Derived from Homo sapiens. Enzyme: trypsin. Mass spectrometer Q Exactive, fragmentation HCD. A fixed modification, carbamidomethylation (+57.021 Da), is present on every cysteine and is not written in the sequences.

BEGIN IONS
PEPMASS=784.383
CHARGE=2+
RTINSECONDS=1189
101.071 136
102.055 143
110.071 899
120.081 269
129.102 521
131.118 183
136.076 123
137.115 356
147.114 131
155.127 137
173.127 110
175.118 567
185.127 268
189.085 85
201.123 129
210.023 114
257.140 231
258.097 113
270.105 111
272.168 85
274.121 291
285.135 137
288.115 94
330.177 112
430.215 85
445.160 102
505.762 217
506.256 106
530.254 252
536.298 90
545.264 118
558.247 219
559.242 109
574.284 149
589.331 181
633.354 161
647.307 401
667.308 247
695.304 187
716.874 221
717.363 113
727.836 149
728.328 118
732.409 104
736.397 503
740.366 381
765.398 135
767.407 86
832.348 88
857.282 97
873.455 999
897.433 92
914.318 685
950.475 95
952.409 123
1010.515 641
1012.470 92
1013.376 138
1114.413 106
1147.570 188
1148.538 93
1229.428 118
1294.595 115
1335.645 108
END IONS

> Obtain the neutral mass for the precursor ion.
Neutral mass: 1566.751 Da; formula: (m/z − 1.00728) × 2.

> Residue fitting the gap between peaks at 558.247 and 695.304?
Here the gap is 137.057, a match for histidine (H) with its residue mass of 137.059.

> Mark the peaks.
175.118: y1+ +R, 589.331: y5+, 736.397: y6+ +F, 873.455: y7+ +H, 1010.515: y8+ +H, 505.762: y8++, 1147.570: y9+ +H, 574.284: y9++, 727.836: y11++ +CF, 274.121: b2+ +IC, 558.247: b4+ +FH, 695.304: b5+ +H, 530.254: a4+, 667.308: a5+, 257.140: int FH-CO, 285.135: int FH, 102.055: Imm-E, 110.071: Imm-H, 120.081: Imm-F

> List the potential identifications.
ICFHHHFSVVER
Probability: 0.99

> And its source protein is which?
AP-3 complex subunit delta-1 (AP3D1, O14617), residues 1088 to 1099.